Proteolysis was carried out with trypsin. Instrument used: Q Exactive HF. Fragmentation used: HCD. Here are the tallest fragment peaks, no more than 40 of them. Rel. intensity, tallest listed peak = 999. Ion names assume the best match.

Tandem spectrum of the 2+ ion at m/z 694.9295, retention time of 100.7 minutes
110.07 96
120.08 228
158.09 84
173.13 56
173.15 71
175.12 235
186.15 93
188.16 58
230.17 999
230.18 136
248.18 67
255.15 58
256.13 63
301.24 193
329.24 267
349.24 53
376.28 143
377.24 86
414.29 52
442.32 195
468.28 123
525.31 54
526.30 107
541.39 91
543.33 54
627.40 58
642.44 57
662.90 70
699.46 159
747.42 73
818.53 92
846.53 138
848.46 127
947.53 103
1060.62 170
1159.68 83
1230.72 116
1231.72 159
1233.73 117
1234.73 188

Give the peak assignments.
120.08  immonium F
158.09  y1-NH3
175.12  y1
230.17  tag ion
256.13  int PAS
301.24  a1
329.24  b1
442.32  b2
525.31  y5-H2O
526.30  y5-NH3
541.39  b3
543.33  y5
642.44  b4
699.46  b5
747.42  y7
818.53  a6
846.53  b6
848.46  y8
947.53  y9
1060.62  y10

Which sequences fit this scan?
[+229.1629]-VLVTGFPASLR
Estimated confidence: 0.99

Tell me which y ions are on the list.
y1, y5, y7, y8, y9 and y10.

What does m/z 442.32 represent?
The peak at m/z 442.32 is b2: the first 2 residues (VL), charge 1+.

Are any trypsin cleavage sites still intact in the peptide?
There are none.

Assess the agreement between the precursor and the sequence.
The calculated m/z equals 694.9268; accordingly, the error equals +3.9 ppm.